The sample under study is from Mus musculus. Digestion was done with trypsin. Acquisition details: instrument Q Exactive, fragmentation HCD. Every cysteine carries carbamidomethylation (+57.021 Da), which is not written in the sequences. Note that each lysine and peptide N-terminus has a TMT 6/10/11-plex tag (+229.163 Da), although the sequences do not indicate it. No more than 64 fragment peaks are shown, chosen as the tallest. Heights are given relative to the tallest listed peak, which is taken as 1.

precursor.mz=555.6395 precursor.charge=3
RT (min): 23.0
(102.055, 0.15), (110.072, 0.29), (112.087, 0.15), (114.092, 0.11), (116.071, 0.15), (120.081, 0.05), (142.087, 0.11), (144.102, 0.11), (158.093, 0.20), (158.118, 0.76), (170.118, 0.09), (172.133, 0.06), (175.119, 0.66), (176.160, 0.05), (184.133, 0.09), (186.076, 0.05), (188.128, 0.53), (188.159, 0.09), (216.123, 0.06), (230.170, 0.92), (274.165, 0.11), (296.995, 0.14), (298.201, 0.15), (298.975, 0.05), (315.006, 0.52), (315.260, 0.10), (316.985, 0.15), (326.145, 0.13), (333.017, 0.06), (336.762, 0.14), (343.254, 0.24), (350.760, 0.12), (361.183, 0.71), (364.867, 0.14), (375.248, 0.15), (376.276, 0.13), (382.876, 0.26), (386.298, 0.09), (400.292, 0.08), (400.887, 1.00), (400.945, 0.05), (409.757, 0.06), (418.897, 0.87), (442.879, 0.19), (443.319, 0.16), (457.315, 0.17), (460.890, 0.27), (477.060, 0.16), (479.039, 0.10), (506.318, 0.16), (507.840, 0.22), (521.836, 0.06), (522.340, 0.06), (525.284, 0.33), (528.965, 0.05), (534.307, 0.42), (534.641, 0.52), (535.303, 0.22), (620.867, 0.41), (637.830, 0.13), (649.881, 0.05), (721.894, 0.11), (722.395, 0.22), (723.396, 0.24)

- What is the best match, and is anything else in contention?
  LKVNEM[Oxidation]DGER
How sure: secure
Other contenders: none in contention

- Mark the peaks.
  102.055 imm(E)
112.087 imm(R-NH3)
158.093 y1-NH3
175.119 y1
230.170 intact tag
315.260 a1
343.254 b1
350.760 b2++
361.183 y3
400.292 b3++
457.315 b4++
521.836 b5++
522.340 b5++ 13C
534.307 prec-CH4SO+++
534.641 prec-CH4SO+++ 13C

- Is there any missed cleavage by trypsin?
  1, located after K2.